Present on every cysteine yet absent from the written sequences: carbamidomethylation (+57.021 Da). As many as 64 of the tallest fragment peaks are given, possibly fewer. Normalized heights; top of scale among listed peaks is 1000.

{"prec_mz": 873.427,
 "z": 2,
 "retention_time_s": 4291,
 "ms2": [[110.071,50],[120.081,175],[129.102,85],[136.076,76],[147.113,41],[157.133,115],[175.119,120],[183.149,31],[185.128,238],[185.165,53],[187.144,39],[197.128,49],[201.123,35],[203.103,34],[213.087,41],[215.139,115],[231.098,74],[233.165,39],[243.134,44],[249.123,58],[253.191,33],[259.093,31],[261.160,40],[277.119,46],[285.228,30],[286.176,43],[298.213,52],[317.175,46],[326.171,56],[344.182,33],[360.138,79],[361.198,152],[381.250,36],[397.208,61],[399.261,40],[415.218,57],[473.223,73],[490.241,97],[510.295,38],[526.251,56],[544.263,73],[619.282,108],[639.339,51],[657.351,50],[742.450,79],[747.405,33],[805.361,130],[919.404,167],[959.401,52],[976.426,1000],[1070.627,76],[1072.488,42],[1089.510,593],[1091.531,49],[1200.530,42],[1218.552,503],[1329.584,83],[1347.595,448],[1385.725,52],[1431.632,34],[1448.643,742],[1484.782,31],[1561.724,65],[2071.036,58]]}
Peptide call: LAITEELGNWEEWR (0.99)
Mods: none
Calculated mass: 1744.8420 Da
Matched intensity: 79%
Bond coverage: 12 of 13
Neutral mass: 1744.839 Da
Residues the ladder does not order: L1-A2
Fragment ions: a2 at 157.133, y1 at 175.119, b2 at 185.128, internal IT-CO at 187.144, internal IT-H2O at 197.128, internal TE-CO at 203.103, internal TE-H2O at 213.087, internal IT at 215.139, internal TE at 231.098, internal EL at 243.134, internal EE at 259.093, internal AIT at 286.176, b3 at 298.213, internal ITE-H2O at 326.171, internal ITE at 344.182, internal TEE at 360.138, y2 at 361.198, b4-H2O at 381.250, b4 at 399.261, internal AITE at 415.218, internal ITEE at 473.223, y3 at 490.241, b5-H2O at 510.295, y4 at 619.282, b6-H2O at 639.339, b6 at 657.351, y5 at 805.361, y6 at 919.404, y7-NH3 at 959.401, y7 at 976.426, y8-NH3 at 1072.488, y8 at 1089.510, y9 at 1218.552, y10-H2O at 1329.584, y10 at 1347.595, y11 at 1448.643, y12 at 1561.724

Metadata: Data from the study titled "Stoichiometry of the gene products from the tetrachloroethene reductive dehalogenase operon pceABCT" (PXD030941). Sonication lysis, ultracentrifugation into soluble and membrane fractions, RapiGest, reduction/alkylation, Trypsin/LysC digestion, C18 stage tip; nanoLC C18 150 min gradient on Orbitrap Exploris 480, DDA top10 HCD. The proteins had been digested by trypsin. Mass spectrometer used: Orbitrap Exploris 480.